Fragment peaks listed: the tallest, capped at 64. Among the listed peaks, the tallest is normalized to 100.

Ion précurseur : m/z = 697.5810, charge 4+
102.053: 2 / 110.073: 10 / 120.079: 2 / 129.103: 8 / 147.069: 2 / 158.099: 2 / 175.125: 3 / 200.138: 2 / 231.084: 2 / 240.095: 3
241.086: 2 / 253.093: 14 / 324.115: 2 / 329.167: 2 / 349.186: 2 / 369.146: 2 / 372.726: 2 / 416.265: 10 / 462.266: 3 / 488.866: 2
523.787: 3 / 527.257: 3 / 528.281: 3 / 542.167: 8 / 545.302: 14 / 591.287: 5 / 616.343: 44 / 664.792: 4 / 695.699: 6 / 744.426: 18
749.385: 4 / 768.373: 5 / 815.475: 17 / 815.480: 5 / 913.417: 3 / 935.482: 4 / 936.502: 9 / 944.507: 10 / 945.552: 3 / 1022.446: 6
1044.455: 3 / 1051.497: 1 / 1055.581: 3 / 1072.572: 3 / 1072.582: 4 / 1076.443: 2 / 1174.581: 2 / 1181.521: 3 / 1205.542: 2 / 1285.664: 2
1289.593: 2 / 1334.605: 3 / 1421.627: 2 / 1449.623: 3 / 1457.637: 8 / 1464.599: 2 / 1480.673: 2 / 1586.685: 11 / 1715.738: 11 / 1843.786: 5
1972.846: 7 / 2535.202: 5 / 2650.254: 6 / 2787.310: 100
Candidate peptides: {"HDC[Propionamide]DLLREQFEEEQEAKAELQR": "very high, 99%"}
Molecular formula: C116H183N35O43S; Theoretical neutral mass: 2786.2930 Da; Intensity explained: 72%; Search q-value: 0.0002; Order taken from the database: C3-D4, L5-Q9, F10-E11, L20-R22
Fragment ions: y(3) 416.265 | y(4) 545.302 | y(5) 616.343 | y(6) 744.426 | y(6)²⁺ 372.726 | y(7) 815.475 | y(8) 944.507 | y(9) 1072.572 | y(18)³⁺ 749.385 | y(20) 2535.202 | y(21) 2650.254 | b(2) 253.093 | b(4) 542.167 | b(9) 1181.521 | b(11) 1457.637 | b(12) 1586.685 | b(13) 1715.738 | b(14) 1843.786 | b(15) 1972.846 | b(16)²⁺ 1022.446 | y(4)-NH3 528.281 | p 2787.310 | internal AK 200.138 | H immonium 110.073 | F immonium 120.079

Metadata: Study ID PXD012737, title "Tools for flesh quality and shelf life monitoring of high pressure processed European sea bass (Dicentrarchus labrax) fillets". The analysed material came from Dicentrarchus labrax. The study tests how high pressure processing (600 MPa, 25 °C, 5 min) affects the quality and shelf life of European sea bass fillets stored at 2 °C, compared with unprocessed control fillets. Label-free SWATH-MS proteomics was run on pooled myofibrillar and sarcoplasmic protein extracts from control and processed fillets after short-term and long-term storage. The sample: run type: pooled QC. Proteins were digested with trypsin. Mass spectrometer: TripleTOF 5600.